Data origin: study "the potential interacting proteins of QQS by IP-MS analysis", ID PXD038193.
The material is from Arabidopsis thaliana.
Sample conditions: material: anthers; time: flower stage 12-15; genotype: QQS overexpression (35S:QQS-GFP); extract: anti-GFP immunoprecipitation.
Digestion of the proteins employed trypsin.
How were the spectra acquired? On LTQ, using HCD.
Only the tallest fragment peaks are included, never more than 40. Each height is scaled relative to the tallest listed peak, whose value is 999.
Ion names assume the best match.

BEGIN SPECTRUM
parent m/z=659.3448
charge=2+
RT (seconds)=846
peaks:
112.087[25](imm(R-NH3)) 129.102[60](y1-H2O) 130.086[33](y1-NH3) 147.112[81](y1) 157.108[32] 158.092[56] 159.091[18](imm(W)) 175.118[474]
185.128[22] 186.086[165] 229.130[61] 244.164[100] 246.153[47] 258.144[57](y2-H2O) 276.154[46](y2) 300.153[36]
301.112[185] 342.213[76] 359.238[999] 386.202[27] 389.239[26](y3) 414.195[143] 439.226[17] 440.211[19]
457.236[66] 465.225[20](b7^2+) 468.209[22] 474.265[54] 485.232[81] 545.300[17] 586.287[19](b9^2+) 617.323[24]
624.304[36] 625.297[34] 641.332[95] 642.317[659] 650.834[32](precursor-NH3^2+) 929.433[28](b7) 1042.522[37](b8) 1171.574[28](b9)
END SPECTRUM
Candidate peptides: {"KREEEWALEK": "strong"}
Modifications: none; Chemical formula: C58H92N16O19; Calculated monoisotopic mass: 1316.6725 Da; Precursor error: +2.0 ppm; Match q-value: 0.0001; Protein: Large ribosomal subunit protein uL30y (RPL7B, P60040); Organism: Arabidopsis thaliana; Stretches of unproven order: K1-A7